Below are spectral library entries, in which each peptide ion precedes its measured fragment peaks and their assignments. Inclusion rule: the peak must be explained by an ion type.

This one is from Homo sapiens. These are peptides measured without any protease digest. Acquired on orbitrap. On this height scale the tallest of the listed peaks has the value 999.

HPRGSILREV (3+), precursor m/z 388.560
86.10 48 immonium L/I
110.07 641 immonium H
118.09 13 y1
229.12 20 y2-18
403.23 11 y3
504.80 29 y9-18(2+)
505.29 42 y9-17(2+)
516.31 42 y4
624.38 11 int PRGSIL
773.45 48 y7
1026.60 999 y9
1046.58 16 b9
1163.66 240 parent
Match probability: 98%

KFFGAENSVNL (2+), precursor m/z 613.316
86.10 999 immonium L/I
87.06 169 immonium N
120.08 213 immonium F
132.10 153 y1
159.11 44 int SV-28
187.11 226 int SV
228.13 101 y2-18
229.12 413 y2-17
246.14 411 y2
276.17 34 b2
301.15 24 int NSV
405.18 40 int FGAE
405.23 29 b3-18
423.24 39 b3
551.30 104 b5
680.34 140 b6
777.36 42 b7-17
794.39 148 b7
863.40 395 b8-18
864.39 146 b8-17
881.41 511 b8
952.48 54 a9
962.48 69 b9-18
963.47 50 b9-17
980.48 227 b9
Match probability: 99%